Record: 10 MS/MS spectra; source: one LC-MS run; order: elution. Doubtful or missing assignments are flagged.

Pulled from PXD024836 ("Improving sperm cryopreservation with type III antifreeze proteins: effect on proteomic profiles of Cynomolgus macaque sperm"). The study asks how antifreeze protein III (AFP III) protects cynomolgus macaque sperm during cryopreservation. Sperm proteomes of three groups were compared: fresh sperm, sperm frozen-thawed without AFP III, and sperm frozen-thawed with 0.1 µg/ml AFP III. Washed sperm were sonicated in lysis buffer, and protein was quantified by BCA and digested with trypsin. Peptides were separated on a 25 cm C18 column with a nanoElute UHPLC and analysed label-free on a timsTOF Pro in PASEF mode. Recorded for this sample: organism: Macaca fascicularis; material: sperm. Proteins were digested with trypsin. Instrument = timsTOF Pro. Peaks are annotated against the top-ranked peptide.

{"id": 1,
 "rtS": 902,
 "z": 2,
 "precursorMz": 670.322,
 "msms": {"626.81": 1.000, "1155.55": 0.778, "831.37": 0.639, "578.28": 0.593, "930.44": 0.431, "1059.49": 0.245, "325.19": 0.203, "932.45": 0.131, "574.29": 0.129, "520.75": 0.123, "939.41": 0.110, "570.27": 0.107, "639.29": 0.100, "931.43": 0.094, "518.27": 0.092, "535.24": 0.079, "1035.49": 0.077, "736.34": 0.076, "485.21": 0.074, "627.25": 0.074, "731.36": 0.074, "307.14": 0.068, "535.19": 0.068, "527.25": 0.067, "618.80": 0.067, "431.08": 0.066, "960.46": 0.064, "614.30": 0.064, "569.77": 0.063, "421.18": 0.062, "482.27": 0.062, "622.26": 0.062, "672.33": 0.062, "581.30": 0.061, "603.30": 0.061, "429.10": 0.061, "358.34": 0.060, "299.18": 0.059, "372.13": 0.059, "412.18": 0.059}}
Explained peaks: y12²⁺ (626.81), y11 (1155.55), y8 (831.37), y11²⁺ (578.28), y9 (930.44), y6 (574.29), internal PQVC[Carbamidomethyl]PG (639.29), internal PQVC[Carbamidomethyl] (485.21), y11-NH3²⁺ (569.77)
Match: SPPQVC[Carbamidomethyl]PGPAMAK (confidence 90%)
Mods: carbamidomethylation on C6 | Measured neutral mass: 1338.629 Da

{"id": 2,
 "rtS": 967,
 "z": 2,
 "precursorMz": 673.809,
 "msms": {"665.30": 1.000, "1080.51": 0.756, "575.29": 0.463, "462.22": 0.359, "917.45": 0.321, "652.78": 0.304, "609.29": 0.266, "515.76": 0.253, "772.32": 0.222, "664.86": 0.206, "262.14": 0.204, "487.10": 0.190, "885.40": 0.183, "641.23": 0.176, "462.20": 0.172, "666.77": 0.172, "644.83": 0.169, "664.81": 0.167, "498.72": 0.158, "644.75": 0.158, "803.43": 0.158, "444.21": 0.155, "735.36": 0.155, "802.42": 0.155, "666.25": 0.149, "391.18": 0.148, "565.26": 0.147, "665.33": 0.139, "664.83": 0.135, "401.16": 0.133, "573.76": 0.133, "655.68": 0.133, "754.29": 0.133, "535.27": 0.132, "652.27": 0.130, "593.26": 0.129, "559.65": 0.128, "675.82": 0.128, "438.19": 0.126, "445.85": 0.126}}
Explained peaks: precursor-NH3²⁺ (665.30), y9 (1080.51), y5 (575.29), y4 (462.22), y8 (917.45), y10²⁺ (609.29), b6 (772.32), y2 (262.14), b7 (885.40), b5-H2O (641.23), precursor-H2O²⁺ (664.81), y4-H2O (444.21), y7 (802.42), y3 (391.18)
Match: EHYDNLLAEDK (confidence 99%)
Mods: none | Measured neutral mass: 1345.603 Da

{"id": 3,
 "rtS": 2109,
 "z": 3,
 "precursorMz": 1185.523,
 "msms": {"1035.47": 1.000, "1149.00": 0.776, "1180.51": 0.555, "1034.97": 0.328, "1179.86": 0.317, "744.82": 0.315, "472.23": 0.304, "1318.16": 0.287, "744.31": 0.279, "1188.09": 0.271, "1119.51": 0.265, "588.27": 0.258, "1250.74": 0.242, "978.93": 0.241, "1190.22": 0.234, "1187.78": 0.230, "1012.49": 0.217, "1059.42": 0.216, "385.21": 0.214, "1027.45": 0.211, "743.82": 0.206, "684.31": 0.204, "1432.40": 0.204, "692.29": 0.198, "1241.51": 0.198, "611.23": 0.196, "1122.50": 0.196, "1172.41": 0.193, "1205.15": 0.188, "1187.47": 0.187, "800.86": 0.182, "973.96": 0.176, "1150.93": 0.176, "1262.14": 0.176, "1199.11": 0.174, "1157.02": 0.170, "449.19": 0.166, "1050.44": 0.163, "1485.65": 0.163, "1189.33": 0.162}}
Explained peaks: b18²⁺ (1034.97), b4 (472.23), b9 (1059.42), y13²⁺ (743.82), b6 (684.31), y3 (449.19), y18²⁺ (1050.44)
Match: DKDIDPSC[Carbamidomethyl]QSLPVDEQQIPAEQQENPSGNC[Carbamidomethyl]R (confidence 60%)
Measured neutral mass: 3553.547 Da

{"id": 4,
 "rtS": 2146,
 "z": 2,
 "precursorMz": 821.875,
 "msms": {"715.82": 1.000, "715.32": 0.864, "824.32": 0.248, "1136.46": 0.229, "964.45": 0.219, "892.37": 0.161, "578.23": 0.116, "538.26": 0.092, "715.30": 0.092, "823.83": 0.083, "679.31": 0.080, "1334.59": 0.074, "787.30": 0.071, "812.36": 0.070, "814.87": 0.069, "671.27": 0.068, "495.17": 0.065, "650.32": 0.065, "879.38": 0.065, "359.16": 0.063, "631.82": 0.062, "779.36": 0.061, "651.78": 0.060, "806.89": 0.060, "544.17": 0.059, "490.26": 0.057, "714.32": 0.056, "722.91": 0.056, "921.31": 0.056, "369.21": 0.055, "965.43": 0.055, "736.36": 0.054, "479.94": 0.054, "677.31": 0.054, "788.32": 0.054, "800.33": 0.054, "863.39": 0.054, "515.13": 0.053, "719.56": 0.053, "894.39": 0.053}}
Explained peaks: y12²⁺ M+1 (715.82), y12²⁺ (715.32), y9 (1136.46), y4 (538.26), y7 (879.38), b5-NH3 (490.26)
Match: VNPPVPC[Carbamidomethyl]PEDPYMK (confidence 90%)
Mods: carbamidomethylation on C7 | Measured neutral mass: 1641.735 Da

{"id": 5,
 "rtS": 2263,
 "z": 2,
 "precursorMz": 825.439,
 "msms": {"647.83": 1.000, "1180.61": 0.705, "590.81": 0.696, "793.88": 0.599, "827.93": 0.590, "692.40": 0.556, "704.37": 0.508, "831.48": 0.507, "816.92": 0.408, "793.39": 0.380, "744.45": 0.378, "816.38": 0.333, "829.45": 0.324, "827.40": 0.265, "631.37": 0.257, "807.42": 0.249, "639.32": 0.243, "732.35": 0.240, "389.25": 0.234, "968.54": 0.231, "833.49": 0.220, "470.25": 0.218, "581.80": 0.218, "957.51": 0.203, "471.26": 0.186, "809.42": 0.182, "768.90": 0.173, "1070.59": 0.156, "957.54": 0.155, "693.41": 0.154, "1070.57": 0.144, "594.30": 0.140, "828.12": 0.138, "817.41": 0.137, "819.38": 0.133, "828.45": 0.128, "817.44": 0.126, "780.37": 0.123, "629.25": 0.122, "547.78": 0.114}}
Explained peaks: y7 (831.48), precursor-NH3²⁺ (816.92), y6 (744.45), y5 (631.37), y3 (389.25)
Match: VNEPHKNSILELEK (confidence 90%)
Mods: none | Measured neutral mass: 1648.863 Da

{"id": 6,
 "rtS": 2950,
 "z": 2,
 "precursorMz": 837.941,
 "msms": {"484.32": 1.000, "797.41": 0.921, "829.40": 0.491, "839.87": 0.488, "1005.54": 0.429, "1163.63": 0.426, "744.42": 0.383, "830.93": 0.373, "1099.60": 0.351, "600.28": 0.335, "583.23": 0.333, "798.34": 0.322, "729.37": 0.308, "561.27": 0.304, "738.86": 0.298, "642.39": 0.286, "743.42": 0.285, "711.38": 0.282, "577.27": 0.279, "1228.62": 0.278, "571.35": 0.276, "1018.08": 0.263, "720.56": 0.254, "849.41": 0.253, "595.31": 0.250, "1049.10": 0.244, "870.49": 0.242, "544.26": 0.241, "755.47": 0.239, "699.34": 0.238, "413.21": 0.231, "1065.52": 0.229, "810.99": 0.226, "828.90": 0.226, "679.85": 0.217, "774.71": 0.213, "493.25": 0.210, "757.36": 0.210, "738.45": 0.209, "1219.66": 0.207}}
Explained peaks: y4 (484.32), y10 (1099.60), y6 (642.39), y5 (571.35), y8 (870.49), y7 (755.47)
Match: SLVM[Oxidation]ETQDLASPVLR (confidence 70%); alternatively SIVM[Oxidation]ETQDLASPVLR (confidence 20%)
Mass alone cannot separate the I and L versions.
Measured neutral mass: 1673.867 Da

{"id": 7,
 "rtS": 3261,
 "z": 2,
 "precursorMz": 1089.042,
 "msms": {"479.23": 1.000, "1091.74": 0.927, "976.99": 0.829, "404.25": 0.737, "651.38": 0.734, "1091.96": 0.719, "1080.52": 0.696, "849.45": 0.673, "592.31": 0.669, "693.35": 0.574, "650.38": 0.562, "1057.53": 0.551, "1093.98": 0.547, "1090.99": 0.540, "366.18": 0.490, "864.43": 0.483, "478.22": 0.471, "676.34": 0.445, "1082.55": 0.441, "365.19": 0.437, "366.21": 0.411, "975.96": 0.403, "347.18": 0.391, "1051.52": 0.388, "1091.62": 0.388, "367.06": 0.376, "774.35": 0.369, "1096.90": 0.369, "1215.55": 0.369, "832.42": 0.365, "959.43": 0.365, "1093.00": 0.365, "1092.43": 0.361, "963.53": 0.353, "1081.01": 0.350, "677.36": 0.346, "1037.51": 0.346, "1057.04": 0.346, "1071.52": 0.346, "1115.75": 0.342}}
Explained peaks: b4 (479.23), y4 (404.25), precursor-NH3²⁺ (1080.52), b8 (849.45), b5 (592.31), b6 (693.35), y6 (650.38), b6-NH3 (676.34), b3 (365.19), b3-H2O (347.18), y11 (1215.55), b8-NH3 (832.42), precursor-CH4SO²⁺ (1057.04)
Match: NLHNITGVLM[Oxidation]TDSDFVSAVK (confidence 90%)
Mods: oxidation on M10 | Measured neutral mass: 2176.069 Da

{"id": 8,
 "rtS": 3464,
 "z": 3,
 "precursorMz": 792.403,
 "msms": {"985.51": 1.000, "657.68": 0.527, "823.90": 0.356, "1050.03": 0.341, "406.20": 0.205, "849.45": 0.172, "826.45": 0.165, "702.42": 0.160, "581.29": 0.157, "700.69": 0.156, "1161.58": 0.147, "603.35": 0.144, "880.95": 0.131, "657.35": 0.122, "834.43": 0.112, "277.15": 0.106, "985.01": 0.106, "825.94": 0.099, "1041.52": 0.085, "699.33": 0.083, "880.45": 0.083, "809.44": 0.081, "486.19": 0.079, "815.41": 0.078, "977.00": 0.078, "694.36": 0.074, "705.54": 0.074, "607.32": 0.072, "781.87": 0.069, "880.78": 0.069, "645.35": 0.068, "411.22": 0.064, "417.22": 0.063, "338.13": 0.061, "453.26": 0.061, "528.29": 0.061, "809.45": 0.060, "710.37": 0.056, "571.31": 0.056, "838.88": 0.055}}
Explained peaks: y17²⁺ (985.51), y14²⁺ (823.90), y18²⁺ (1050.03), b3 (406.20), y10²⁺ (581.29), y10 (1161.58), y15²⁺ M+1 (880.95), y7 (834.43), b2 (277.15), y18-NH3²⁺ (1041.52), y15²⁺ (880.45), y17-NH3²⁺ (977.00), y5 (607.32), y11²⁺ (645.35), internal LEPI (453.26)
Match: YLEPILNNEKPETNLFDVAR (confidence 90%)
Mods: none | Measured neutral mass: 2374.187 Da

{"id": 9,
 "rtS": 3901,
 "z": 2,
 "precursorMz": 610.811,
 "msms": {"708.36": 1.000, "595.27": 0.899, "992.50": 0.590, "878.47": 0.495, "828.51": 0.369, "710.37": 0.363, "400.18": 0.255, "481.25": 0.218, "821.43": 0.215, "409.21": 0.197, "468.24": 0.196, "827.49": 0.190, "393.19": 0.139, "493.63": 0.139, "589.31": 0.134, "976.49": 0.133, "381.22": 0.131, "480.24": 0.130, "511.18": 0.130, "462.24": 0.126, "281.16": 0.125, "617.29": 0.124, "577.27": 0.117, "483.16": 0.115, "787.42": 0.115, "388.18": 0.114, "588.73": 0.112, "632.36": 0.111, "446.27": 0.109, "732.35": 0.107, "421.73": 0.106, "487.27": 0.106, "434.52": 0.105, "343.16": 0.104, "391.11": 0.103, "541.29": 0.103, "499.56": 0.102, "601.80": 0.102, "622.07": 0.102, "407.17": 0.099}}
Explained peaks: y6 (708.36), y5 (595.27), y9 (992.50), y8 (878.47), b4 (400.18), y7 (821.43), y3 (409.21), y4-H2O (462.24), y5-H2O (577.27), b3 (343.16), precursor-H2O²⁺ (601.80)
Match: DINGLIDAFSR (confidence 99%)
Mods: none | Measured neutral mass: 1219.607 Da

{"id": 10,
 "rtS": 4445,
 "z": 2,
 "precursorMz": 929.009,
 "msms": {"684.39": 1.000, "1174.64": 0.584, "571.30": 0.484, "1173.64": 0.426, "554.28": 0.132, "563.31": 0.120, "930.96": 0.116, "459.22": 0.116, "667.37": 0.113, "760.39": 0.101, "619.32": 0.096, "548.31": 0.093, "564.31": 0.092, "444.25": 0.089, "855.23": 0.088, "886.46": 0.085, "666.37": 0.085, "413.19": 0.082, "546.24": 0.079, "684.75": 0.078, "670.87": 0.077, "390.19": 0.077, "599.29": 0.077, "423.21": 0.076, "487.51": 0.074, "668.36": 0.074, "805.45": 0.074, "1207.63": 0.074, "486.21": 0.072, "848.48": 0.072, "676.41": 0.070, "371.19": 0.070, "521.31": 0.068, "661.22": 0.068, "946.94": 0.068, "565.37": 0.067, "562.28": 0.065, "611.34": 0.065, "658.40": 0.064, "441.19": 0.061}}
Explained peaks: b6 (684.39), y11 M+1 (1174.64), b5 (571.30), y11 (1173.64), b5-NH3 (554.28), y5 (563.31), b6-H2O (666.37), internal EIQ (371.19), internal PISAEL (611.34)
Match: LSEIQIPISAELPAFTK (confidence 90%)
Mods: none | Measured neutral mass: 1856.003 Da